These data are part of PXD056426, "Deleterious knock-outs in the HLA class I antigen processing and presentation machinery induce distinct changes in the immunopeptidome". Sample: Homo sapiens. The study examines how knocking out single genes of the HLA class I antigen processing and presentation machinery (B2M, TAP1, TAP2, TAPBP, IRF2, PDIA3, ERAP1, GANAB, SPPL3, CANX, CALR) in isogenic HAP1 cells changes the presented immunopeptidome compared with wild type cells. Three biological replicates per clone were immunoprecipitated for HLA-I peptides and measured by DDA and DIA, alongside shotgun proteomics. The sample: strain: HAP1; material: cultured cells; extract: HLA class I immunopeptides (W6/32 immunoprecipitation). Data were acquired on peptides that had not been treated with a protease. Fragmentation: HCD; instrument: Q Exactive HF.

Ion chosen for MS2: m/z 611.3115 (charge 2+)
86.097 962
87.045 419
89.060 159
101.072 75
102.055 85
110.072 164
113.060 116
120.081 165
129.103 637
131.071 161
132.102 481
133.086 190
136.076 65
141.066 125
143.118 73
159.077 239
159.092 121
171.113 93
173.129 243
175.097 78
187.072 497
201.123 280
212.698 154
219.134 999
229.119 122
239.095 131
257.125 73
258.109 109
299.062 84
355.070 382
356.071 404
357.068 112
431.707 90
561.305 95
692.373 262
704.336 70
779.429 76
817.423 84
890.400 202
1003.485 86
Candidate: GEAGQGKDFISL (0.99)
Mods: none; Calculated monoisotopic mass: 1220.6037 Da; Precursor error: +3.9 ppm; Protein's organism: Homo sapiens; Neutral mass: 1220.608 Da
Peak labels:
86.097 962 immonium L/I
87.045 419 n/a
89.060 159 n/a
101.072 75 immonium Q
102.055 85 immonium E
110.072 164 n/a
113.060 116 n/a
120.081 165 immonium F
129.103 637 n/a
131.071 161 n/a
132.102 481 y1
133.086 190 n/a
136.076 65 n/a
141.066 125 n/a
143.118 73 n/a
159.077 239 a2
159.092 121 n/a
171.113 93 n/a
173.129 243 n/a
175.097 78 n/a
187.072 497 b2
201.123 280 y2-H2O
212.698 154 n/a
219.134 999 y2
229.119 122 n/a
239.095 131 n/a
257.125 73 internal AGQ
258.109 109 b3
299.062 84 n/a
355.070 382 n/a
356.071 404 n/a
357.068 112 n/a
431.707 90 n/a
561.305 95 n/a
692.373 262 n/a
704.336 70 n/a
779.429 76 y7
817.423 84 n/a
890.400 202 b9
1003.485 86 b10